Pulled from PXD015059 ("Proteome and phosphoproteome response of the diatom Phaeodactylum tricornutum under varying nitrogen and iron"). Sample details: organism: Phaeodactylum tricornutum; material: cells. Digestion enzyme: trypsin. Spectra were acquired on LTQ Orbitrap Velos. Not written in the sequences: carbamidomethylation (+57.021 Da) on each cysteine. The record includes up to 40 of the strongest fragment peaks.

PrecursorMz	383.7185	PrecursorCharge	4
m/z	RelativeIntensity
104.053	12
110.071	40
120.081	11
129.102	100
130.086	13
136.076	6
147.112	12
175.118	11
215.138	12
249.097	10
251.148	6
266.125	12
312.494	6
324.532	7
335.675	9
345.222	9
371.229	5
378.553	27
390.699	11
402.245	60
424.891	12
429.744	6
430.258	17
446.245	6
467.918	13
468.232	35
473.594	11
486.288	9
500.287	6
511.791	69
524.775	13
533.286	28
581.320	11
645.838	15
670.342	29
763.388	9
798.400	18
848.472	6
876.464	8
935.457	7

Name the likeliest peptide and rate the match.
LKEIIHQHMGGLR
P(correct): 99%
Alternatives: nothing close

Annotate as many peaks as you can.
ion	m/z
imm(M)	104.053
imm(H)	110.071
y1	175.118
int(IH)	251.148
int(HQ)	266.125
y8+++	312.494
y6++	335.675
y3	345.222
b3	371.229
y4	402.245
y8++	468.232
y12+++	473.594
b8++	500.287
y9++	524.775
y5	533.286
y10++	581.320
y11++	645.838
y6	670.342
y7	798.400
y8	935.457

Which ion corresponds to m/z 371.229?
Identity of m/z 371.229: b3 - the first 3 residues (LKE), charge 1+.